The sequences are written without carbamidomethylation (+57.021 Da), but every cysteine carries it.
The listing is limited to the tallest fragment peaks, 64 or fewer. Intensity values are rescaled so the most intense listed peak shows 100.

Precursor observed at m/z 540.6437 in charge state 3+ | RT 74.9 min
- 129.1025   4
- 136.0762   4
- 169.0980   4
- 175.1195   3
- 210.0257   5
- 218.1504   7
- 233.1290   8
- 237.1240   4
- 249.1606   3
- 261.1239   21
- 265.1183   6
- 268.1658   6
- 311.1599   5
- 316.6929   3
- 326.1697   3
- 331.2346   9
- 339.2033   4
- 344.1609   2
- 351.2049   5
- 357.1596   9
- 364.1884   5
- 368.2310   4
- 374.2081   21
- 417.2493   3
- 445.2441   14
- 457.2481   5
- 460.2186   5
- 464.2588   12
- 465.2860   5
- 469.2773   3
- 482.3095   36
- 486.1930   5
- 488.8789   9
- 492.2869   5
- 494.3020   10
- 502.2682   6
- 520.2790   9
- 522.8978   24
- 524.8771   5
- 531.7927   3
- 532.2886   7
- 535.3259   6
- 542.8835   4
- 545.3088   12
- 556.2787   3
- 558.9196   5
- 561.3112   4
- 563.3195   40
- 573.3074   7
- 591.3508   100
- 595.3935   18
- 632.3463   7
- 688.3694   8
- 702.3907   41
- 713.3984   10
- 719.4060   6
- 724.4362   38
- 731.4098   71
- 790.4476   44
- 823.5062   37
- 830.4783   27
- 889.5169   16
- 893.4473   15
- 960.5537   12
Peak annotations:
- y5, 591.3508
- b7, 731.4098
- y7, 790.4476
- b5, 563.3195
- b8, 830.4783
- internal PYI, 374.2081
- internal PY, 261.1239
- y8, 889.5169
- internal PYIA, 445.2441
- y9, 960.5537
- b5-H2O, 545.3088
- b7-H2O, 713.3984
- y4, 494.3020
- y3, 331.2346
- internal PY-CO, 233.1290
- y2, 218.1504
- a5, 535.3259
- internal VPA, 268.1658
- internal QPYI, 502.2682
- y6, 719.4060
- internal TY, 265.1183
- internal TYV, 364.1884
- internal AQPY, 460.2186
- internal PA, 169.0980
- y1-H2O, 129.1025
- imm(Y), 136.0762
- internal TY-CO, 237.1240
- internal PAVA, 339.2033
Sequence: AKTYVPAVAQPYIAK, almost certain, 99%
Modifications: none; Calculated mass: 1618.9083 Da; Mass error: +0.6 ppm; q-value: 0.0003; From protein: Uncharacterized protein (CHLRE_09g405500v5, A0A2K3DF70); Protein positions: 36-50; Organism: Chlamydomonas reinhardtii; Precursor neutral mass: 1618.909 Da; Stretches of unproven order: A1-V5, A14-K15

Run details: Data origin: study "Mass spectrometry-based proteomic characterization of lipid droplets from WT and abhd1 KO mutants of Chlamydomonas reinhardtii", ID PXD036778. The sample derives from Chlamydomonas reinhardtii. The sample: material: isolated lipid droplets; treatment: nitrogen starvation; genotype: abhd1-1 knockout. The protease here was trypsin. Instrument | Q Exactive HF.